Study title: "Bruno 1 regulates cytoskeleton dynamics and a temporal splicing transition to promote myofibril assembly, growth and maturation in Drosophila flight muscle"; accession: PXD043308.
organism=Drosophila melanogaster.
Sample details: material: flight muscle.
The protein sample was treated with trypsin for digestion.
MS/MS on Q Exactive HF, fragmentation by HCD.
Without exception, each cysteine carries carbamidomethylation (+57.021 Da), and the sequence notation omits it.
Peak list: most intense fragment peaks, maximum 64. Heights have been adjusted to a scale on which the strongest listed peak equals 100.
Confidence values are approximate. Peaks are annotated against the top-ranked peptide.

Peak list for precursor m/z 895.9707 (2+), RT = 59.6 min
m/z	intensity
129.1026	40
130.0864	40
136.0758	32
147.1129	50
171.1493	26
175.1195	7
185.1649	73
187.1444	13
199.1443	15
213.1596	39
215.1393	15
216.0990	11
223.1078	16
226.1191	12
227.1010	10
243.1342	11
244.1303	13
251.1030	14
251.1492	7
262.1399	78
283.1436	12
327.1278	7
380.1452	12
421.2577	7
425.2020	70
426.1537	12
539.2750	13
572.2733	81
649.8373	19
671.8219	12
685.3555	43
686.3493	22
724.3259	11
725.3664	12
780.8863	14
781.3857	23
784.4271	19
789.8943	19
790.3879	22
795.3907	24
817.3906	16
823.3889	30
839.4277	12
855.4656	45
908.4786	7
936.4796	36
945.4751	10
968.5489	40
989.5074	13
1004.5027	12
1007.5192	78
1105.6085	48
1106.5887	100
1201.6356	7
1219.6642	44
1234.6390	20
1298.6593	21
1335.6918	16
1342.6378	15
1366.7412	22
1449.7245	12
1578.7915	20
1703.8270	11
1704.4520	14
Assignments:
129.1026	y1-H2O
130.0864	y1-NH3
136.0758	immonium Y
147.1129	y1
185.1649	a2
213.1596	b2
216.0990	internal NT
244.1303	y2-H2O
251.1492	internal HL
262.1399	y2
421.2577	internal HLAV
425.2020	y3
539.2750	b5-H2O
572.2733	y4
685.3555	y5
725.3664	y12 2+
780.8863	y13-H2O 2+
781.3857	y13-NH3 2+
784.4271	y6
789.8943	y13 2+
823.3889	b7
839.4277	y14 2+
855.4656	y7
908.4786	a8
936.4796	b8
968.5489	y8
989.5074	b9-H2O
1007.5192	b9
1105.6085	y9
1106.5887	b10
1201.6356	b11-H2O
1219.6642	b11
1234.6390	y10
1335.6918	y11
1366.7412	b12
1449.7245	y12
1578.7915	y13
Leading candidate: LVENTEHLAVIFYDK [99%]
Modified residues: none
Mass error: +1.0 ppm
Intensity explained: 76%
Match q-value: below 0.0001
Source protein: Hulk, isoform F (hlk, E1JGY6)
Protein positions: 604-618
Neutral mass: 1789.927 Da
Order not shown by the fragments: none